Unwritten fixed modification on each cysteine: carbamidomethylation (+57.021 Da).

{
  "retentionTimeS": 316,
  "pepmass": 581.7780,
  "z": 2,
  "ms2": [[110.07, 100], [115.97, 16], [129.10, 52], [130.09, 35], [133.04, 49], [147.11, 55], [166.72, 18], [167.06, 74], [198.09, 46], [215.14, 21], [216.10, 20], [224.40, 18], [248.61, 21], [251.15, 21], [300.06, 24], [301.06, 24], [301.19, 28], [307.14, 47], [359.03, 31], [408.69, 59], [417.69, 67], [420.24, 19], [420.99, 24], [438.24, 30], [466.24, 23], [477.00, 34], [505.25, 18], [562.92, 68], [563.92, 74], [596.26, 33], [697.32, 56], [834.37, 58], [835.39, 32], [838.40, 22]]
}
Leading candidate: ASGLHTSTTCK, probability 0.99
Formula: C46H79N15O18S
Calculated monoisotopic mass: 1161.5448 Da
Precursor mass error: -2.9 ppm
Intensity explained: 59%
Bond coverage: 6 of 10
Measured neutral mass: 1161.541 Da
Order not fixed by the main ion series: A1-G3, S7-T9
Assigned peaks:
110.07  H immonium
129.10  y1-H2O
130.09  y1-NH3
133.04  C(cam) immonium
147.11  y1
198.09  b3-H2O
216.10  b3
251.15  int(LH)
307.14  y2
408.69  y7-H2O²⁺
417.69  y7²⁺
438.24  a5
466.24  b5
596.26  y5
697.32  y6
834.37  y7
838.40  b9-H2O

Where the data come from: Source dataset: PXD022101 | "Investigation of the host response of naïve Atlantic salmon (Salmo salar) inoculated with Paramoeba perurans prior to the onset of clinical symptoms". Organism(s): Salmo salar. Recorded for this sample: material: blood serum. Enzymatic digestion was performed using trypsin. Instrument: Q Exactive, HCD.